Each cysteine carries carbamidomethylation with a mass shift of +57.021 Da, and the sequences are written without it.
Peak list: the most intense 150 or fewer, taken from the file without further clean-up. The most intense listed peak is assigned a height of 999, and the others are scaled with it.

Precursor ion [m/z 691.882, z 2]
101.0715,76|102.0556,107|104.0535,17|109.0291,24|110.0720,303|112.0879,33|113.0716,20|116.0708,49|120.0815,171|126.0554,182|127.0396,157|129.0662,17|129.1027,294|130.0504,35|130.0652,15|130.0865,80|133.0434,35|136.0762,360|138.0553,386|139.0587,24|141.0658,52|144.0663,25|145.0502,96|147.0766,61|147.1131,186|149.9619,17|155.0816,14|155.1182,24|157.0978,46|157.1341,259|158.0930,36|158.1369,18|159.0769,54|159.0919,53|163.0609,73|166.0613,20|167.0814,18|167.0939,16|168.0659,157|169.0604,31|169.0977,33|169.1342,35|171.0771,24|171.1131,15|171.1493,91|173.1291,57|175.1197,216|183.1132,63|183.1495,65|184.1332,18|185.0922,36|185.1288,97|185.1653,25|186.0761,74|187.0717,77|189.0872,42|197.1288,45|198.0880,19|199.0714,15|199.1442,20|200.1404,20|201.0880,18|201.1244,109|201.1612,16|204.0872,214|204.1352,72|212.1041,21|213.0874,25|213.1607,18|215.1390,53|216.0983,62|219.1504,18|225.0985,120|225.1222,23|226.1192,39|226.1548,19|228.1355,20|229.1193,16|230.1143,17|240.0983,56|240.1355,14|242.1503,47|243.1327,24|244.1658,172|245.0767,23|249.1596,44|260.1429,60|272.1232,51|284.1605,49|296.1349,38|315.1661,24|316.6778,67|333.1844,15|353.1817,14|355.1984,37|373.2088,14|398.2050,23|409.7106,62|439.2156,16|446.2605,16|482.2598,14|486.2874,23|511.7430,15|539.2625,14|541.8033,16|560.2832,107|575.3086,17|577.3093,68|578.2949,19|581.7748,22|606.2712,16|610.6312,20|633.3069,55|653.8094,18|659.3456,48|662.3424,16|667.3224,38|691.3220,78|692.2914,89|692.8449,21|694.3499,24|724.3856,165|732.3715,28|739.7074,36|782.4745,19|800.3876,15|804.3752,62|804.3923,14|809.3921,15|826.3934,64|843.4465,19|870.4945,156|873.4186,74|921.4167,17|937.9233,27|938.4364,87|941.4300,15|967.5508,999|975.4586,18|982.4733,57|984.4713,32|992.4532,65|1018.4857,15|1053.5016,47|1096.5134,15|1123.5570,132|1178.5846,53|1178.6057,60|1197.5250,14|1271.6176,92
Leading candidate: ISTNPPSSIIEPK
Probability correct: 0.99
Competing matches: -
Formula: C61H103N15O21
Bonds covered: 7 of 12
Species: Trypanosoma brucei
Neutral mass: 1381.749 Da
Residues the ladder does not order: I1-S2, T3-N4, P6-I9
Annotated peaks: 102.06 = imm. E | 129.10 = y1-H2O | 130.09 = y1-NH3 | 147.11 = y1 | 173.13 = a2 | 183.11 = b2-H2O | 201.12 = b2 | 226.15 = y2-H2O | 244.17 = y2 | 272.12 = int PSS | 284.16 = b3-H2O | 355.20 = y3-H2O | 373.21 = y3 | 398.21 = b4-H2O | 482.26 = int PPSSI | 486.29 = y4 | 870.49 = y8 | 967.55 = y9

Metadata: Species of origin: Trypanosoma brucei. Conditions of this sample: material: cells; time: bloodstream form. The protease used was trypsin. Measurements were performed with Q Exactive as the instrument. Where isotope peaks gave a fragment's charge, it was converted to its singly charged m/z.